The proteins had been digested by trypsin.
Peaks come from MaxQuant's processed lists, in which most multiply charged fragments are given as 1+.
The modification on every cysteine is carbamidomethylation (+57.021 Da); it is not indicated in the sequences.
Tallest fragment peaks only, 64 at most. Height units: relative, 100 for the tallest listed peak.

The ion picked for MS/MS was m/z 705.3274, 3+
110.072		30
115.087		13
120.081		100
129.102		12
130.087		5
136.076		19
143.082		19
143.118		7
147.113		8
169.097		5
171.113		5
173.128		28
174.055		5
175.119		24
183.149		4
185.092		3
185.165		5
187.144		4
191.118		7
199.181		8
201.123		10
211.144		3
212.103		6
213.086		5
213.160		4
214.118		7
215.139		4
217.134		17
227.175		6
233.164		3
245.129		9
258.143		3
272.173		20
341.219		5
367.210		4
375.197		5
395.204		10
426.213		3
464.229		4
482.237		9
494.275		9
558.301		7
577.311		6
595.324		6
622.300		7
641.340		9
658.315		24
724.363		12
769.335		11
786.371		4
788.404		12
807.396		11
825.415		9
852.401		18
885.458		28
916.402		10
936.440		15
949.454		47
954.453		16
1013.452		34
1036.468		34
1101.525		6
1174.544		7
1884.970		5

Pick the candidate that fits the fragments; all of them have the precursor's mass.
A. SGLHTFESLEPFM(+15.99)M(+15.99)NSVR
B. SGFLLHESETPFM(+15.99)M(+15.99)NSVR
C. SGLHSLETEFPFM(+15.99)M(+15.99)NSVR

Chosen: C (SGLHSLETEFPFM(+15.99)M(+15.99)NSVR). Matched b and y ions: 8 for A, 6 for B and 13 for C.

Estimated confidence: 99%
Assigned peaks: 110.072 [imm H], 120.081 [imm F], 143.118 [int. GL-CO], 171.113 [int. GL], 173.128 [int. SL-CO], 175.119 [y(1)], 201.123 [int. SL], 217.134 [int. FP-CO], 245.129 [int. FP], 258.143 [b(3)], 367.210 [a(4)], 395.204 [b(4)], 464.229 [b(5)-H2O], 482.237 [b(5)], 558.301 [y(5)-CH4SO], 577.311 [b(6)-H2O], 595.324 [b(6)], 622.300 [y(5)], 724.363 [b(7)], 769.335 [y(6)], 807.396 [b(8)-H2O], 825.415 [b(8)], 852.401 [y(7)-CH4SO], 916.402 [y(7)], 936.440 [b(9)-H2O], 949.454 [y(8)-CH4SO], 954.453 [b(9)], 1013.452 [y(8)], 1101.525 [b(10)]